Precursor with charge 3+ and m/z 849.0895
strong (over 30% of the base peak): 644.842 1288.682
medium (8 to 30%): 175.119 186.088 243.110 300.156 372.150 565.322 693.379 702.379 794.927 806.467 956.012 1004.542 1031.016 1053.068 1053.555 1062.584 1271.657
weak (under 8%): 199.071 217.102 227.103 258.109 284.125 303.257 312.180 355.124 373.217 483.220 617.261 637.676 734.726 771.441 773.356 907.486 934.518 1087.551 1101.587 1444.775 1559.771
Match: NAGEIGEMK[Propionyl]DGVPEGAQLQGPVHR
Assignment confidence: probable
Elemental formula: C107H173N33O37S
Calculated mass: 2544.2391 Da
Intensity explained: 66%
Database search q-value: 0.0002
From protein: Isoform 2 of Y-box-binding protein 3 (YBX3, P16989-2)
Position in protein: 191-214
Taxon: Homo sapiens
Measured neutral mass: 2544.247 Da
Order taken from the database: N1-A2, G6-D10, G11-V12, P13-E14, G15-A16, G20-V22
Peak assignments: y12 (1288.68), y12++ (644.84), b2 (186.09), b4 (372.15), y5 (565.32), y6 (693.38), y7 (806.47), y19++ (1031.02), y1 (175.12), y10 (1062.58), b3 (243.11), y12-NH3 (1271.66), internal K[Propionyl]D (300.16), y14 (1444.78), b4-NH3 (355.12), y20++ (1087.55), internal PEGAQ (483.22), internal PEG (284.13), y8 (934.52), internal AGE (258.11), internal PE (227.10), y2 (312.18)

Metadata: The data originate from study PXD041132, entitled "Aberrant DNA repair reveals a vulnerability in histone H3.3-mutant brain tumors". This sample is of Homo sapiens origin. Total extracts run on SDS-PAGE; histone and SNAP-H3.3 bands excised, propionylated, trypsin digested, C8 StageTip cleaned; C18 nanoLC 50-min gradient, Q Exactive HF DDA top10. The sample: strain: U2OS; material: cells (histone gel bands from total extract). Peptides were generated by digestion with trypsin. Data were collected with HCD fragmentation on Q Exactive HF.